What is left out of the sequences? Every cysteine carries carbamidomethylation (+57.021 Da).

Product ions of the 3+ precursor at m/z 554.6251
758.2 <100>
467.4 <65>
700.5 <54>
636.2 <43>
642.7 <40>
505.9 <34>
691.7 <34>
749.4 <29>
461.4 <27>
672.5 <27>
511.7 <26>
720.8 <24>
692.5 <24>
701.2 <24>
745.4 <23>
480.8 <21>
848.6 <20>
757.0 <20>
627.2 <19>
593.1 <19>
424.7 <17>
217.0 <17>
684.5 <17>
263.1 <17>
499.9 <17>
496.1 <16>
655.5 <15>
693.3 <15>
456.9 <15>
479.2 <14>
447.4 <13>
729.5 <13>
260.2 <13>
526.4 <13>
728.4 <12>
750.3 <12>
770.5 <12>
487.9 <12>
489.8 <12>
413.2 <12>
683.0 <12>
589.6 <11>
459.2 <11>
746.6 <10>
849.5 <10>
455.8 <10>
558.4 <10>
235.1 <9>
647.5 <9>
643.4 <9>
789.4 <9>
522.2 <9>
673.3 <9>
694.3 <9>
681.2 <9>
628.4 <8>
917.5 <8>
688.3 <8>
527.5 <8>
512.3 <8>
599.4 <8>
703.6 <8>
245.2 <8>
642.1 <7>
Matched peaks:
447.4: y4
688.3: y6 +LQ
745.4: y7 +G
636.2: y11++
700.5: y12++ +E
467.4: y12+++
263.1: b2 +FD
789.4: b6
917.5: b7 +K
459.2: b7++
487.9: b8++ +G
672.5: b11++ +LQK
729.5: b12++ +N
245.2: b2-H2O
599.4: b10-H2O++
235.1: a2
505.9: y13+++ or b13+++
758.2: b13++ or y13++
746.6: y7 13C
Best hit: FDELRQKGLQKNGE
Conf.: 0.99
Precursor error: +0.1 ppm
Share of listed intensity explained: 40%
Backbone bonds with an ion: 8 of 13
From protein: Hexokinase-2 (hxk2, P50521)
Organism: Schizosaccharomyces pombe
Precursor neutral mass: 1660.853 Da

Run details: The biological material was derived from Schizosaccharomyces pombe OY26. Conditions of this sample: strain: oy26; material: whole cell lysate; extract: in-gel digest with GluC. The proteins were cleaved with Glu-C. The instrument was LTQ Orbitrap Elite, and the fragmentation method was CID. MS2 resolution: low (0.5 m/z tolerance).